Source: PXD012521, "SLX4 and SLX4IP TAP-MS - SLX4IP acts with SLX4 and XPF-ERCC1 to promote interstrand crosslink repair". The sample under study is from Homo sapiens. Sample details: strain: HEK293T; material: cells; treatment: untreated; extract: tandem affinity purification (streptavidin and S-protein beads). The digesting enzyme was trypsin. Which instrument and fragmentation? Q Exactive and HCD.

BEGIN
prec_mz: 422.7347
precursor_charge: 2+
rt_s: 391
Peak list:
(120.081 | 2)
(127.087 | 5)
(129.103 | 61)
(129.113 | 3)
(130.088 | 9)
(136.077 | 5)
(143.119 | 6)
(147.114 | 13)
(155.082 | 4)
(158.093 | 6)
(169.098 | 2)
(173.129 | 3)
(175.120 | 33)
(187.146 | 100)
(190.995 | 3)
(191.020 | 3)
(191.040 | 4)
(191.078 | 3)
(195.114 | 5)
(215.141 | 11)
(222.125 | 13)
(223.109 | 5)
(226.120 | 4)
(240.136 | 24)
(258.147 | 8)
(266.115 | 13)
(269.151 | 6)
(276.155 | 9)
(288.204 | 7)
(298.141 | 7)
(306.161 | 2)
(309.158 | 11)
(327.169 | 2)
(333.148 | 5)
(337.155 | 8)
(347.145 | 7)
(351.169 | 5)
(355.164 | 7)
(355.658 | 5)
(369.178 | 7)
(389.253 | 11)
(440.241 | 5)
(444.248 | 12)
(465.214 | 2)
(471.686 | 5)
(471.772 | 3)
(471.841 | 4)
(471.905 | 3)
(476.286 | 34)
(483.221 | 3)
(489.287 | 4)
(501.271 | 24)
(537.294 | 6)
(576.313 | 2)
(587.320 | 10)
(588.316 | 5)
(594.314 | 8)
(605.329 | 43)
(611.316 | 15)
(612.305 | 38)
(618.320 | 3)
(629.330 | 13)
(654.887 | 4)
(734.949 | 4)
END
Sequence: [Gln->pyro-Glu]-QKESTLR
Confidence in the match: secure, 99%
Elemental formula: C35H61N11O13 | Theoretical neutral mass: 843.4450 Da | Precursor mass error: +11.6 ppm | Matched intensity: 29% | Bond coverage: 5 of 6 | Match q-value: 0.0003 | Observed mass: 843.455 Da | Stretches of unproven order: Q1-K2
Peak labels: 129.113 (immonium R) | 158.093 (y1-NH3) | 175.120 (y1) | 222.125 (b2-H2O) | 223.109 (b2-NH3) | 240.136 (b2) | 288.204 (y2) | 351.169 (b3-H2O) | 369.178 (b3) | 389.253 (y3) | 476.286 (y4) | 587.320 (y5-H2O) | 605.329 (y5)